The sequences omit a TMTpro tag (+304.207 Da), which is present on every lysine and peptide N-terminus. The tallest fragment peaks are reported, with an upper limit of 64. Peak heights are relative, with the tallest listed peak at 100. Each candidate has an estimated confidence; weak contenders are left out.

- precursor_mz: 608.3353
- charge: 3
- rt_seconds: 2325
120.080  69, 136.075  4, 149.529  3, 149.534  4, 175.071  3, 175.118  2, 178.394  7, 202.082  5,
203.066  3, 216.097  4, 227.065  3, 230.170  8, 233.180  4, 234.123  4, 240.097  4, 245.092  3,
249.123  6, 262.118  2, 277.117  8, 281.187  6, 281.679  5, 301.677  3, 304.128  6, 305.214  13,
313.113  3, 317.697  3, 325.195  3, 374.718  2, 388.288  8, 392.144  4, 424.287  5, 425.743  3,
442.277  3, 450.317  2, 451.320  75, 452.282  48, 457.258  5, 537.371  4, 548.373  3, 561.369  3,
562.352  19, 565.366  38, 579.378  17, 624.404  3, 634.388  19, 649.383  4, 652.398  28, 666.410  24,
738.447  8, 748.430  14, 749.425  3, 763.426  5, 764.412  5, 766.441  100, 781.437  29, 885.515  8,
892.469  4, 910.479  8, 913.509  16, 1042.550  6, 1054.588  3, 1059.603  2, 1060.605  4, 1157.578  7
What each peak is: 766.44 -> b4 | 451.32 -> y1 | 120.08 -> immonium F | 452.28 -> b1 | 565.37 -> b2 | 781.44 -> y4 | 652.40 -> b3 | 666.41 -> y3 | 562.35 -> y2-NH3 | 634.39 -> b3-H2O | 579.38 -> y2 | 913.51 -> b5 | 748.43 -> b4-H2O | 305.21 -> cleaved tag | 277.12 -> internal-FE | 885.52 -> a5 | 738.45 -> a4 | 910.48 -> y5 | 1157.58 -> b7 | 1042.55 -> b6 | 249.12 -> internal-FE-CO | 764.41 -> y4-NH3 | 281.68 -> y2-NH3++ | 424.29 -> a1 | 763.43 -> y4-H2O | 202.08 -> internal-SN | 234.12 -> internal-NF-CO | 892.47 -> y5-H2O | 392.14 -> internal-FED | 537.37 -> a2 | 216.10 -> internal-SQ | 649.38 -> y3-NH3 | 175.07 -> internal-DS-CO | 203.07 -> internal-DS | 624.40 -> a3 | 561.37 -> y2-H2O | 325.20 -> y3-NH3++ | 262.12 -> internal-NF
Interpretation: FLSNFEDSQK
Probability: 99%
Competing matches: none found
Modifications: only the fixed ones; Precursor mass error: +4.5 ppm; Intensity explained: 86%; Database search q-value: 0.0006; Residues whose order the peaks leave open: none

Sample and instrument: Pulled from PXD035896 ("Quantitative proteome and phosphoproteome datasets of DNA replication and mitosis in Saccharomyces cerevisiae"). Material from Saccharomyces cerevisiae was analysed. Sample conditions: strain: W303; material: cells; genotype: wild type; medium: YEPD (yeast extract, peptone, glucose); method: TMT isobaric labelling. Protease used: trypsin. The peptide ions were fragmented by HCD.